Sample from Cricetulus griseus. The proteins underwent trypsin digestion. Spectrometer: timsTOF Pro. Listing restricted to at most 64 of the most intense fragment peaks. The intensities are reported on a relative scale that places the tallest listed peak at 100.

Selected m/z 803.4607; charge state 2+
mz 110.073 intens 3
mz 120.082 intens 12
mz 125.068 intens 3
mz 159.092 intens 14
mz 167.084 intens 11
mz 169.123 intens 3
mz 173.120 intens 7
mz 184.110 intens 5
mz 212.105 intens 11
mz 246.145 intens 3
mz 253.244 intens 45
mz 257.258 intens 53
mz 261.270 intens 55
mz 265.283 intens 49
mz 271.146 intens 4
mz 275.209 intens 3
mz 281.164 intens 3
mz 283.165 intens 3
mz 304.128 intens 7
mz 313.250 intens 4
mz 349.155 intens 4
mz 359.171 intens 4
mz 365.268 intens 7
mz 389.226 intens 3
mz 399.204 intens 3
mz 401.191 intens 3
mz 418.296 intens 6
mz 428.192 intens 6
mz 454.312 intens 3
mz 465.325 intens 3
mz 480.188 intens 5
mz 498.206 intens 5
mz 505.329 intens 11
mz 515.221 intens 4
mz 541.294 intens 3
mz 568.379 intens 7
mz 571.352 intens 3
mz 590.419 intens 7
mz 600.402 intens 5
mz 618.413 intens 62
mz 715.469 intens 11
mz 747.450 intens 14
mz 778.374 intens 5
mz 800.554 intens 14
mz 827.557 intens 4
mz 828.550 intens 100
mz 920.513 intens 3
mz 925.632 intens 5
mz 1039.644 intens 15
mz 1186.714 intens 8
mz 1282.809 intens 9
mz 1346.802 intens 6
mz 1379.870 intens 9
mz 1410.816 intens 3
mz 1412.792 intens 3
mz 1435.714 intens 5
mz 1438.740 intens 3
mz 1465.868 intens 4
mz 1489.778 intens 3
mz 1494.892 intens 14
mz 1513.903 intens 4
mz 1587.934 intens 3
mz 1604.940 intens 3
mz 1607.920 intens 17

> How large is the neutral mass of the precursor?
1604.907 Da, found by subtracting 1.00728 from the m/z and multiplying the difference by 2.

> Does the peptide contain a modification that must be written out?
Yes, it is modified: a TMTpro tag on the N-terminus.

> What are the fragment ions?
ion	m/z
b5	828.55
b3	618.41
b7	1039.64
a5	800.55
immonium F	120.08
b4	715.47
b2	505.33
b8	1186.71
a3	590.42
b1	418.30
b3-18	600.40
y7	778.37
int(PNF)	359.17
y2	246.15

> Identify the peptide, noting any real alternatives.
[TMTpro]-ISLPLPNFSSLN
Reliability: firm

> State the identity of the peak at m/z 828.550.
The peak at m/z 828.550 belongs to b5, i.e. the first 5 residues (ISLPL), charge 1+.

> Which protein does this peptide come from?
Vimentin (VIM, P48670), residues 393 to 404.

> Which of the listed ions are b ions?
b1, b2, b3, b4, b5, b7 and b8.